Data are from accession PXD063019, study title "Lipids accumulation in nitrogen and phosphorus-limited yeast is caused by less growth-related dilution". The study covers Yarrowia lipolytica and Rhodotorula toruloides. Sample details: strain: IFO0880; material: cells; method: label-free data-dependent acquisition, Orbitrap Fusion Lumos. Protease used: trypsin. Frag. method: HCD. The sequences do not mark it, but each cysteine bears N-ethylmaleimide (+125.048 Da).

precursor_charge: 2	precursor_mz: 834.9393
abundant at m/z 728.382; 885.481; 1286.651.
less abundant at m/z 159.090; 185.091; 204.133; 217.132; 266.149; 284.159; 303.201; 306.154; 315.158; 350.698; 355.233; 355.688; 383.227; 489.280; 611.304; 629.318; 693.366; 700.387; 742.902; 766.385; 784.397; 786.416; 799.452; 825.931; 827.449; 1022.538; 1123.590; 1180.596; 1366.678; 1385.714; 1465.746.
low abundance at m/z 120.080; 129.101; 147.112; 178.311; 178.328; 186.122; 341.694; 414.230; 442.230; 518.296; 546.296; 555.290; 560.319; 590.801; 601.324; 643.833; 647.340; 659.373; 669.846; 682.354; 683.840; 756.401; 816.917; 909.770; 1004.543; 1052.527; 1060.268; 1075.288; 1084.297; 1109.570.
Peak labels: 147.112: y1 +K, 204.133: y2 +G, 303.201: y3 +V, 489.280: y4 +W, 560.319: y5 +A, 885.481: y8 +PEV, 1022.538: y9 +H, 1123.590: y10 +T, 1286.651: y11 +Y, 643.833: y11++, 1385.714: y12 +V, 693.366: y12++, 742.902: y13++ +V, 786.416: y14++ +S, 185.091: b2 +PS, 284.159: b3 +V, 383.227: b4 +V, 546.296: b5 +Y, 647.340: b6 +T, 784.397: b7 +H, 1109.570: b10 +PEV, 555.290: b10++, 1180.596: b11 +A, 590.801: b11++, 1366.678: b12 +W, 683.840: b12++, 1465.746: b13 +V, 129.101: y1-H2O, 186.122: y2-H2O, 1004.543: y9-H2O, 266.149: b3-H2O, 629.318: b6-H2O, 766.385: b7-H2O, 355.233: a4, 518.296: a5, 756.401: a7, 825.931: p-H2O++, 682.354: int PEVAWV, 159.090: Imm-W
Peptide call: PSVVYTHPEVAWVGK
Confidence: 99%
Close rivals: n/a
PTMs: none; Formula: C79H117N19O21; Monoisotopic mass: 1667.8671 Da; Mass error: -1.9 ppm; Explained intensity: 62%; Cleavages seen: 12 of 14; Measured neutral mass: 1667.864 Da; Specificity: one end was not made by the enzyme; Order not shown by the fragments: P8-V10